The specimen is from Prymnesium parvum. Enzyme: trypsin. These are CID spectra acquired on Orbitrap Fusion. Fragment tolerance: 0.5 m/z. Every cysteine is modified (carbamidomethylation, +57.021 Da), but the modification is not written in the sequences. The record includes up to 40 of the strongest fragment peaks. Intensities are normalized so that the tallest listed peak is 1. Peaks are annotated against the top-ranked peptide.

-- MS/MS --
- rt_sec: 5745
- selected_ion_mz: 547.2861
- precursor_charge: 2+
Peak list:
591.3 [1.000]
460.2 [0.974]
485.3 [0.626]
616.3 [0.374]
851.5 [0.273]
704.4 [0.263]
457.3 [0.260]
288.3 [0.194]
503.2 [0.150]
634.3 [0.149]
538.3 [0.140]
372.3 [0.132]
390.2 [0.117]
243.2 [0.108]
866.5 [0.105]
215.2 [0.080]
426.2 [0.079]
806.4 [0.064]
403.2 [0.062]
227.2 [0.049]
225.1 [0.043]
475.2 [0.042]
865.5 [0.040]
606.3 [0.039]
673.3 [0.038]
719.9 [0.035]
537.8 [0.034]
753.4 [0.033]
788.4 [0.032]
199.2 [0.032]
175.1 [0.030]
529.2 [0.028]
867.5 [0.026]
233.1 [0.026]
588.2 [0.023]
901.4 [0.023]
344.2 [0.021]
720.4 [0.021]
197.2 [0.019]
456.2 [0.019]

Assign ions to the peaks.
175.1: y(1), 288.3: y(2), 403.2: y(3), 460.2: y(4), 591.3: y(5), 704.4: y(6), 851.5: y(7), 426.2: y(7)++, 243.2: b(2), 390.2: b(3), 503.2: b(4), 634.3: b(5), 806.4: b(7), 225.1: b(2)-H2O, 372.3: b(3)-H2O, 485.3: b(4)-H2O, 616.3: b(5)-H2O, 673.3: b(6)-H2O, 788.4: b(7)-H2O, 901.4: b(8)-H2O, 215.2: a(2), 475.2: a(4), 606.3: a(5), 538.3: p-H2O++

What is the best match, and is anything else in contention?
ELFIMGDIR
Confidence: very high, 99%
Other possibilities: n/a

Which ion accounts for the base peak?
m/z 591.3 = y(5); the last 5 residues (MGDIR), charge 1+.